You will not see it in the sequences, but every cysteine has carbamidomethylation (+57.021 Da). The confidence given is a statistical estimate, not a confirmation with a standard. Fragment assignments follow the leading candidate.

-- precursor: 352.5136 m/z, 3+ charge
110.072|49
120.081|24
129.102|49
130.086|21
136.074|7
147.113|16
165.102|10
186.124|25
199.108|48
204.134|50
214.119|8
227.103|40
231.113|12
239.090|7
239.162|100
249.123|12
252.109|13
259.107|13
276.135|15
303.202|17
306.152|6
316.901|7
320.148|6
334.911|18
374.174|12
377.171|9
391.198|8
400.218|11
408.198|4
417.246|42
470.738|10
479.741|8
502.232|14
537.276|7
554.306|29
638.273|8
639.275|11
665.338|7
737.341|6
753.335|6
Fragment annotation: y2 at 204.134 | H immonium at 110.072 | y1-H2O at 129.102 | a2 at 199.108 | y4 at 417.246 | b2 at 227.103 | y5 at 554.306 | y2-H2O at 186.124 | F immonium at 120.081 | y1-NH3 at 130.086 | y3 at 303.202 | y1 at 147.113 | FQ internal at 276.135 | b4 at 502.232 | HN internal at 252.109 | b3 at 374.174 | y4-NH3 at 400.218 | y8-H2O 2+ at 470.738 | b6 2+ at 377.171 | NV internal at 214.119 | y8 2+ at 479.741 | y6-NH3 at 665.338 | y5-NH3 at 537.276 | b5 2+ at 320.148 | b6 at 753.335 | HNVG internal at 408.198
Candidate peptides:
1. PEFQHNVGK [0.99]
Formula: C47H70N14O14
Precursor mass error: -0.6 ppm
Taxon: Homo sapiens
Observed mass: 1054.519 Da
Residues the ladder does not order: none

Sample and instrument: Sampled organism(s): Homo sapiens. Fragmentation | HCD.